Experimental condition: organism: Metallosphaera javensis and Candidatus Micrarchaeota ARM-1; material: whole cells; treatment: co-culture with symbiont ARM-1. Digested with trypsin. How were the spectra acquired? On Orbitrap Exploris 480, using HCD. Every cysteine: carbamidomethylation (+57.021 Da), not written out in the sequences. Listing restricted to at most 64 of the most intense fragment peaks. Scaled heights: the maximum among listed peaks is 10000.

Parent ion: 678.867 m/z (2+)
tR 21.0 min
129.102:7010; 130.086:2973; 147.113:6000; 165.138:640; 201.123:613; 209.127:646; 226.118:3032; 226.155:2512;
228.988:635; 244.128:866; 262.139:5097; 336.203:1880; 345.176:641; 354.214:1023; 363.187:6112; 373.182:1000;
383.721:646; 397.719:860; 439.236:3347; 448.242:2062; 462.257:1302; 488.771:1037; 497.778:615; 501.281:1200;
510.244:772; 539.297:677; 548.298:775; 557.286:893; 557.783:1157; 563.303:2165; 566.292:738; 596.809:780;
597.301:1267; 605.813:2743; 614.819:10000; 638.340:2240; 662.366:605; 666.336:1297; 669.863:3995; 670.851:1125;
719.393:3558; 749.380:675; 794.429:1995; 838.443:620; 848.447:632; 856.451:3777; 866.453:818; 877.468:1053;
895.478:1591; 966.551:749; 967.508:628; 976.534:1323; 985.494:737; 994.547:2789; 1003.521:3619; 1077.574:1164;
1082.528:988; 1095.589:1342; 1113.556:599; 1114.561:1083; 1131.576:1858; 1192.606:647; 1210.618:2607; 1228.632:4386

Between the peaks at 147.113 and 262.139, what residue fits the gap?
Taking the difference yields 115.026, in agreement with aspartate (D), residue mass 115.027.

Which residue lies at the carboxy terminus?
K = lysine.

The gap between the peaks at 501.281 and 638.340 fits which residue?
It works out to 137.059, which fits histidine (H) (residue mass 137.059).

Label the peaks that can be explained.
129.102: y1-H2O, 130.086: y1-NH3, 147.113: y1, 201.123: VT internal, 209.127: b2-NH3, 226.118: PQ internal, 226.155: b2, 244.128: y2-H2O, 262.139: y2, 336.203: b3-H2O, 345.176: y3-H2O, 354.214: b3, 363.187: y3, 397.719: b7++, 439.236: b8-H2O++, 448.242: b8++, 462.257: y4, 488.771: b9-H2O++, 497.778: b9++, 501.281: b4, 510.244: PQFH internal, 539.297: b10-H2O++, 548.298: b10++, 557.286: y10-H2O++, 557.783: y10-NH3++, 563.303: y5, 566.292: y10++, 596.809: b11-H2O++, 597.301: b11-NH3++, 605.813: b11++, 614.819: y11++, 638.340: b5, 662.366: y6, 666.336: PQFHGV internal, 669.863: precursor-H2O++, 719.393: y7, 794.429: b7, 838.443: y8-H2O, 856.451: y8, 877.468: b8-H2O, 895.478: b8, 966.551: a9, 976.534: b9-H2O, 994.547: b9, 1003.521: y9, 1077.574: b10-H2O, 1095.589: b10, 1114.561: y10-NH3, 1131.576: y10, 1192.606: b11-H2O, 1210.618: b11, 1228.632: y11

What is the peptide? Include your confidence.
KPQFHGVTVTDK (0.99)